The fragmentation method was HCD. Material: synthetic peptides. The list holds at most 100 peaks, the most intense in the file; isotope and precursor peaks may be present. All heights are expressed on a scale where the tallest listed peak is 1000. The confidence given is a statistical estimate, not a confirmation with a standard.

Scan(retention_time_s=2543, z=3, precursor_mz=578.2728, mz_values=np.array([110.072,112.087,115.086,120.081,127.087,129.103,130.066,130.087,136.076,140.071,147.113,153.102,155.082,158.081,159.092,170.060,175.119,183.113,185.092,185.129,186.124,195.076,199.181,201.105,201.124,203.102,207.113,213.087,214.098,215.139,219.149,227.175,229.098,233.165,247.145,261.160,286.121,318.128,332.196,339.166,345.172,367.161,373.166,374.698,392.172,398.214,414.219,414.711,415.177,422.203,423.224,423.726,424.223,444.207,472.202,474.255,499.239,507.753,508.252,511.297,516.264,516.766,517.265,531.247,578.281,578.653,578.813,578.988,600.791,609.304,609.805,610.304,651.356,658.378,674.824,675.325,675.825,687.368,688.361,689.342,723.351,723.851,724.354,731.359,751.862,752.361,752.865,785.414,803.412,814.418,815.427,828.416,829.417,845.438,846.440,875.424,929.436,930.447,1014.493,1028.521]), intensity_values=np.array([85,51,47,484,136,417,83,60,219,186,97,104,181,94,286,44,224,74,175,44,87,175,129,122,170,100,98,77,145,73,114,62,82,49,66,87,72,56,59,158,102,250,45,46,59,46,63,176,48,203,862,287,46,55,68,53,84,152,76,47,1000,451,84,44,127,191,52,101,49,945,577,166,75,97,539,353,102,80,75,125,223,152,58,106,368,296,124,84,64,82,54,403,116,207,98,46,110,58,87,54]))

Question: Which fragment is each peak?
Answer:
| m/z | ion |
|---|---|
| 175.12 | y1 +R |
| 392.17 | y3 +C[+57.0215]G |
| 374.70 | y6^2+ +SLR |
| 845.44 | y7 +P |
| 423.22 | y7^2+ |
| 516.26 | y8^2+ +W |
| 609.30 | y9^2+ +W |
| 674.82 | y10^2+ +M |
| 723.35 | y11^2+ +P |
| 751.86 | y12^2+ +G |
| 531.25 | y4-NH3 |
| 731.36 | y6-NH3 |
| 828.42 | y7-NH3 |
| 414.22 | y7-H2O^2+ |
| 414.71 | y7-NH3^2+ |
| 1014.49 | y8-NH3 |
| 507.75 | y8-NH3^2+ |
| 600.79 | y9-NH3^2+ |
| 213.09 | b2-H2O |
| 367.16 | b4-H2O |
| 203.10 | a2 |
| 127.09 | int(GP-CO) |
| 155.08 | int(GP) |
| 183.11 | int(SL-H2O) |
| 185.09 | int(PS) |
| 201.12 | int(SL) |
| 286.12 | int(GPM) |
| 318.13 | int(MW) |
| 345.17 | int(WW-CO) |
| 373.17 | int(WW) |
| 415.18 | int(PMW) |
| 472.20 | int(GPMW) |
| 112.09 | immonium R-NH3 |
| 159.09 | immonium W |
| 423.73 | y7^2+ 13C |
| 508.25 | y8-NH3^2+ 13C |
| 516.77 | y8^2+ 13C |
| 517.27 | y8^2+ 13C2 |
| 609.81 | y9^2+ 13C |
| 610.30 | y9^2+ 13C2 |
| 675.33 | y10^2+ 13C |
| 675.83 | y10^2+ 13C2 |
| 723.85 | y11^2+ 13C |
| 724.35 | y11^2+ 13C2 |
| 752.36 | y12^2+ 13C |
| 752.87 | y12^2+ 13C2 |
| 829.42 | y7-NH3 13C |
| 846.44 | y7 13C |

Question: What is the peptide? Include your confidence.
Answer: ETGPMWWPSLRC[+57.0215]GR (99%)